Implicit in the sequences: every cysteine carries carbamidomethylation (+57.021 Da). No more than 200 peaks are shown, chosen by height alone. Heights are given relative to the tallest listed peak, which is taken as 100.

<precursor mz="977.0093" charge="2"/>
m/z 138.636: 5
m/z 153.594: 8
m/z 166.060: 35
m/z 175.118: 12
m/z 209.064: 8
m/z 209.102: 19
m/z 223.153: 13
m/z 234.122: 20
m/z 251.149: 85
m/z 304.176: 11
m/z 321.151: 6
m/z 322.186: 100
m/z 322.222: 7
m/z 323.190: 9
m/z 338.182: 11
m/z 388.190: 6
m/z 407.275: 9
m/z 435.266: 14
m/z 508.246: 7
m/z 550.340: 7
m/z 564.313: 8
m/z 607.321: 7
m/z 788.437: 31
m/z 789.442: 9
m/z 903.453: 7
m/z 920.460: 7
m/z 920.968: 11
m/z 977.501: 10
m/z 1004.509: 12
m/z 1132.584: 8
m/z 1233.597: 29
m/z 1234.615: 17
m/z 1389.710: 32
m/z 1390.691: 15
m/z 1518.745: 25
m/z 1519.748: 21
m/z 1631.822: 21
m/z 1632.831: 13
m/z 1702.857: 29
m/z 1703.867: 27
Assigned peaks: 175.118 -> y1+, 338.182 -> y2+, 550.340 -> y4+, 788.437 -> y6+, 903.453 -> y7+, 1004.509 -> y8+, 1132.584 -> y9+, 1233.597 -> y10+, 1389.710 -> y12+, 1518.745 -> y13+, 1631.822 -> y14+, 1702.857 -> y15+, 920.460 -> y16++, 251.149 -> b2+, 322.186 -> b3+, 435.266 -> b4+, 564.313 -> b5+, 321.151 -> y2-NH3+, 304.176 -> b3-H2O+, 223.153 -> a2+, 407.275 -> a4+, 209.102 -> HA internal, 323.190 -> b3+ isotope, 789.442 -> y6+ isotope, 920.968 -> y16++ isotope, 1519.748 -> y13+ isotope, 1632.831 -> y14+ isotope, 1703.867 -> y15+ isotope
ID: IHAIEGVTQTDTHLVYR 0.99
Modified residues: none
Mass error: -3.9 ppm
From protein: Putative Transcriptional regulator, AsnC family (Modular protein) (NITMOv2_1166, A0A0K2GAG5)
Precursor neutral mass: 1952.004 Da
Order not shown by the fragments: G6-V7, T12-H13, L14-V15

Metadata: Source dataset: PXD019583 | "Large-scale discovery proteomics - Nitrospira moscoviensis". Material from Nitrospira moscoviensis was analysed. The sample: run type: fraction series; strain: M-1; genome: NZ_CP011801.1; material: cells; medium: NOB mineral salts medium with nitrite; setting: membrane bioreactor, steady state; extract: soluble protein fraction, high pH reversed-phase fractionated; fraction: high pH fraction 4. Proteolytic enzyme: trypsin. Acquired on Q Exactive.